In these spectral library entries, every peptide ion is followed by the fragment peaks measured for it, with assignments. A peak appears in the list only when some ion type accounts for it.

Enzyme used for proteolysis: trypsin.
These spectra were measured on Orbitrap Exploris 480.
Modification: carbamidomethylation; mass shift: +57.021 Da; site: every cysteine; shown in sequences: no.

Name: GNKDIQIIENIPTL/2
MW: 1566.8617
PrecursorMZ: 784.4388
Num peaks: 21
171.11 17 int. PT-CO
181.10 6 int. PT-H2O
199.11 50 int. PT
233.15 24 y2
243.13 9 int. IE
312.19 6 y3-H2O
330.20 100 y3
415.19 4 b4
470.26 10 int. DIQI
528.28 10 b5
639.32 7 b6-NH3
656.34 7 b6
751.41 4 b7-H2O
752.39 4 b7-NH3
769.42 19 b7
882.51 9 b8
1011.54 9 b9
1108.57 9 b10-NH3
1125.60 17 b10
1221.66 7 b11-NH3
1238.66 16 b11
Reliability: high, 99%